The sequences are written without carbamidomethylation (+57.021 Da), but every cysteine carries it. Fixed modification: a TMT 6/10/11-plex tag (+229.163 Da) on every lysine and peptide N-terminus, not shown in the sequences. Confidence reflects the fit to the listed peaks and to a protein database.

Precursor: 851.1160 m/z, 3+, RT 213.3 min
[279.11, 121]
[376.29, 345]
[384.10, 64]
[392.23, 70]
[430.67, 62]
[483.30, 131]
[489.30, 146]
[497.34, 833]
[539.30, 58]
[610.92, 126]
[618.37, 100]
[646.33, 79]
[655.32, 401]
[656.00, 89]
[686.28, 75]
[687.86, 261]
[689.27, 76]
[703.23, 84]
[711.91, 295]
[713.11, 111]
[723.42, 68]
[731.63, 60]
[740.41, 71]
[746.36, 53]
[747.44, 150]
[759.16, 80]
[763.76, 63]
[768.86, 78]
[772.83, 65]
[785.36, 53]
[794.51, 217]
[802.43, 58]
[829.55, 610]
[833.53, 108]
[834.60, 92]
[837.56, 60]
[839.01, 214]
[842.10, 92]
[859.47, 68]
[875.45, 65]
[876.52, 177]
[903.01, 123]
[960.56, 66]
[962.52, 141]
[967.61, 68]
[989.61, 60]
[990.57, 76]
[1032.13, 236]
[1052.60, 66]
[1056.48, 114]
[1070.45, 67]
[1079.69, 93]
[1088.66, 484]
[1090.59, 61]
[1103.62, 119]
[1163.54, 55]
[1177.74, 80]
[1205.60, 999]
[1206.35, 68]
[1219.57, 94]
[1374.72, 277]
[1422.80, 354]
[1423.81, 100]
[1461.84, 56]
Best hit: GSLSTAEDLGDVSTLEEELK
Confidence: very high, 99%
Close rivals: none in contention
Chemical formula: C103[13C]8H185N23[15N]2O42 | Monoisotopic mass: 2550.3318 Da | Matched intensity: 38% | Observed mass: 2550.326 Da
Labelled peaks:
[279.11, 121] = unassigned
[376.29, 345] = y1
[384.10, 64] = unassigned
[392.23, 70] = unassigned
[430.67, 62] = unassigned
[483.30, 131] = unassigned
[489.30, 146] = y2
[497.34, 833] = unassigned
[539.30, 58] = unassigned
[610.92, 126] = unassigned
[618.37, 100] = y3
[646.33, 79] = unassigned
[655.32, 401] = unassigned
[656.00, 89] = unassigned
[686.28, 75] = unassigned
[687.86, 261] = unassigned
[689.27, 76] = unassigned
[703.23, 84] = unassigned
[711.91, 295] = unassigned
[713.11, 111] = unassigned
[723.42, 68] = unassigned
[731.63, 60] = b13(2+)
[740.41, 71] = unassigned
[746.36, 53] = b6
[747.44, 150] = y4
[759.16, 80] = unassigned
[763.76, 63] = unassigned
[768.86, 78] = unassigned
[772.83, 65] = unassigned
[785.36, 53] = unassigned
[794.51, 217] = unassigned
[802.43, 58] = unassigned
[829.55, 610] = b15-18(2+)
[833.53, 108] = unassigned
[834.60, 92] = unassigned
[837.56, 60] = unassigned
[839.01, 214] = y13(2+)
[842.10, 92] = unassigned
[859.47, 68] = y5-17
[875.45, 65] = b7
[876.52, 177] = y5
[903.01, 123] = b16(2+)
[960.56, 66] = unassigned
[962.52, 141] = a8
[967.61, 68] = b17(2+)
[989.61, 60] = unassigned
[990.57, 76] = b8
[1032.13, 236] = b18(2+)
[1052.60, 66] = unassigned
[1056.48, 114] = unassigned
[1070.45, 67] = unassigned
[1079.69, 93] = b19-18(2+)
[1088.66, 484] = b19(2+)
[1090.59, 61] = y7
[1103.62, 119] = b9
[1163.54, 55] = unassigned
[1177.74, 80] = y8
[1205.60, 999] = unassigned
[1206.35, 68] = unassigned
[1219.57, 94] = unassigned
[1374.72, 277] = b12
[1422.80, 354] = unassigned
[1423.81, 100] = unassigned
[1461.84, 56] = b13

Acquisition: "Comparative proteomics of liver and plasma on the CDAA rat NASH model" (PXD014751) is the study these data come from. This one is from Rattus norvegicus. Conditions of this sample: strain: Han Wistar (RjHan:WI); time: 12 weeks on diet; diet: CDAA and CSAA animals mixed in one TMT plex. Protease: trypsin. The fragmentation method was CID, and the measurements were made on Orbitrap Fusion Lumos. MS2 resolution: low (0.5 m/z tolerance).